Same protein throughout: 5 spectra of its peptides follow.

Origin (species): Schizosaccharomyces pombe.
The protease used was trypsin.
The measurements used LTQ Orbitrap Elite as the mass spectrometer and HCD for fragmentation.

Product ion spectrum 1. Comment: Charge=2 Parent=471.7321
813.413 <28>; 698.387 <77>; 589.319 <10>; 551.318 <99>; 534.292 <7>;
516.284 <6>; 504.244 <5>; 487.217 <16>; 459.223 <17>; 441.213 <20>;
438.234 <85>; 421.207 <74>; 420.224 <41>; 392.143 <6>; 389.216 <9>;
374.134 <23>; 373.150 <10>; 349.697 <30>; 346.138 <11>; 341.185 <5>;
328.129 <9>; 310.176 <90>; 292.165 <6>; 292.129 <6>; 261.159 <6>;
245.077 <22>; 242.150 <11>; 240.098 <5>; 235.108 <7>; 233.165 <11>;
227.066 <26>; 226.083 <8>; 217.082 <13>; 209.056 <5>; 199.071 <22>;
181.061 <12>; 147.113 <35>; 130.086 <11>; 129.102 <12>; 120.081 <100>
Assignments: {"120.081": "immonium F", "551.318": "y4", "310.176": "y2", "438.234": "y3", "698.387": "y5", "421.207": "y3-NH3", "420.224": "y3-H2O", "147.113": "y1", "349.697": "y5++", "813.413": "y6", "227.066": "b2-H2O", "374.134": "b3-H2O", "245.077": "b2", "487.217": "b4-H2O", "217.082": "a2", "129.102": "y1-H2O", "242.150": "internal LQ", "233.165": "internal FL-CO", "130.086": "y1-NH3", "389.216": "internal FLQ", "534.292": "y4-NH3", "392.143": "b3", "292.165": "y2-H2O", "261.159": "internal FL", "292.129": "internal QY", "504.244": "internal N(+0.98)FLQ", "341.185": "y5-NH3++"}
Putative peptide: EN(+0.98)FLQYK [high]

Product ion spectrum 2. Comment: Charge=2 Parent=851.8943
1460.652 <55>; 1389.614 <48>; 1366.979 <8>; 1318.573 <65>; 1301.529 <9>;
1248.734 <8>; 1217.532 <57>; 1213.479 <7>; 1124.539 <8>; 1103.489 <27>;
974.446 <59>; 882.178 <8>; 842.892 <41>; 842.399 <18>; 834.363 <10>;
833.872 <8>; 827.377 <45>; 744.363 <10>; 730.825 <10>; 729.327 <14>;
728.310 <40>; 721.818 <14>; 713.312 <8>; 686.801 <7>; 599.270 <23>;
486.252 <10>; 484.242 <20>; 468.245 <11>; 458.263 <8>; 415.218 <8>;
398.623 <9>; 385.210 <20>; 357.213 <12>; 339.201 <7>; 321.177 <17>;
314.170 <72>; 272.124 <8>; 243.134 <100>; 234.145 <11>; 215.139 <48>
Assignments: {"243.134": "b2", "314.170": "b3", "1318.573": "y11", "974.446": "y8", "1217.532": "y10", "1460.652": "y13", "215.139": "a2", "1389.614": "y12", "827.377": "y7", "842.892": "p-H2O++", "728.310": "y6", "1103.489": "y9", "599.270": "y5", "385.210": "b4", "484.242": "y4", "321.177": "y3", "357.213": "a4", "234.145": "y2", "468.245": "b5-H2O", "730.825": "y13++", "486.252": "b5", "272.124": "internal EAA", "458.263": "a5", "686.801": "y12-NH3++"}
Putative peptide: LEAATNEFVEDYSSK [high]

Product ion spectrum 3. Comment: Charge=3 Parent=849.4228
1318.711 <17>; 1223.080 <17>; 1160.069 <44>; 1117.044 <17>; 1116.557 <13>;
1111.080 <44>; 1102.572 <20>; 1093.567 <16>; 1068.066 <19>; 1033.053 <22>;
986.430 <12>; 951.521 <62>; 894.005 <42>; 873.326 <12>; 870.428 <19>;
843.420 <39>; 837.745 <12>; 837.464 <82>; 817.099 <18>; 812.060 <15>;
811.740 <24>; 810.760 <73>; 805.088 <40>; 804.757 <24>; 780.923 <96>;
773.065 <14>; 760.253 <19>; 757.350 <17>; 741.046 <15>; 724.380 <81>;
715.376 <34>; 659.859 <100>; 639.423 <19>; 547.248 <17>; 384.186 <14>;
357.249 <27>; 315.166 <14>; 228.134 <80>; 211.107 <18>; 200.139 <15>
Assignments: {"659.859": "y12++", "780.923": "y14++", "837.464": "y15++", "724.380": "y13++", "228.134": "b2", "951.521": "y17++", "1160.069": "y20++", "1111.080": "y20-H3PO4++", "894.005": "y16++", "843.420": "p-H2O+++", "715.376": "y13-H2O++", "357.249": "y3", "1033.053": "y18++", "760.253": "b6", "639.423": "y6", "211.107": "b2-NH3", "1318.711": "y12", "547.248": "b5-H3PO4", "200.139": "a2", "315.166": "b3", "384.186": "b4-H3PO4", "1116.557": "y19++", "986.430": "b8"}
Putative peptide: LNSS(+79.97)YDLLIEPQSHETPGKPLK [fairly high]; alternatively LNS(+79.97)SYDLLIEPQSHETPGKPLK [very low]

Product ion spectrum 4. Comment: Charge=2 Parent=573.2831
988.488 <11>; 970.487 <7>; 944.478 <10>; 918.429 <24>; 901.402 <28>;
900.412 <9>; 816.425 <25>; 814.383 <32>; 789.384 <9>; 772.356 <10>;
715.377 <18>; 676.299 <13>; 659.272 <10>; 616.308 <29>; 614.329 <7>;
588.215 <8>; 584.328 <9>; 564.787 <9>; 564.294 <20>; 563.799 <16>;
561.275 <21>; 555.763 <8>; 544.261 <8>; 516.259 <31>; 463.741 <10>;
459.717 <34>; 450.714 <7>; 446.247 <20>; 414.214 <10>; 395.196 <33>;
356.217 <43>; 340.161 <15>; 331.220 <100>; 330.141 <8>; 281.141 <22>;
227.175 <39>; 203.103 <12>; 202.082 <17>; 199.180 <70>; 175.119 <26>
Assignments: {"616.308": "y5", "816.425": "y7", "715.377": "y6", "202.082": "b2", "340.161": "y3", "676.299": "b6-NH3", "203.103": "y2", "944.478": "y8", "463.741": "y8-H2O++", "789.384": "b7-NH3", "330.141": "b3"}
Putative peptide: SNQTVYIHPS [high]

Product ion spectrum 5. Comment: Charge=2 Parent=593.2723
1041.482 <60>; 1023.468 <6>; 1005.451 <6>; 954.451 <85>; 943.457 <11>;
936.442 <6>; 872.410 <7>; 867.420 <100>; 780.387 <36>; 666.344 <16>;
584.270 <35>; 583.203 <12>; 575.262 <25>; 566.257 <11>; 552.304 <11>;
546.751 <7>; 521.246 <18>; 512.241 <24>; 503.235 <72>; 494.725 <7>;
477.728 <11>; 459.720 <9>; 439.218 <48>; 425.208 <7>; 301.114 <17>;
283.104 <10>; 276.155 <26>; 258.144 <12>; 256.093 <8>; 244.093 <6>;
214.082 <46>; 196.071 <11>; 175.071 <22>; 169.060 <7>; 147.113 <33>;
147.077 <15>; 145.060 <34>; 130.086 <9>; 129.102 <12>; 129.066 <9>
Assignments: {"867.420": "y7", "954.451": "y8", "1041.482": "y9", "439.218": "y3", "214.082": "b3-H2O", "780.387": "y6", "584.270": "p-H2O++", "145.060": "b2", "147.113": "y1", "276.155": "y2", "512.241": "y9-H2O++", "175.071": "internal SS", "521.246": "y9++", "301.114": "b4-H2O", "666.344": "y5", "147.077": "internal SS-CO", "129.102": "y1-H2O", "258.144": "y2-H2O", "477.728": "y8++", "552.304": "y4", "130.086": "y1-NH3", "425.208": "y7-H2O++", "1023.468": "y9-H2O", "936.442": "y8-H2O"}
Putative peptide: GSSSSNNLYQ(+0.98)K [high]

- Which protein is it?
  Pre-mRNA-splicing factor ATP-dependent RNA helicase-like protein cdc28 (cdc28, Q10752).

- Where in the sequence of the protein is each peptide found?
  GSSSSNNLYQK (32-42), LNSSYDLLIEPQSHETPGKPLK (93-114), LEAATNEFVEDYSSK (196-210), ENFLQYK (919-925), SNQTVYIHPS (986-995).

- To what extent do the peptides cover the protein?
  65 of 1055 amino acid residues (6%).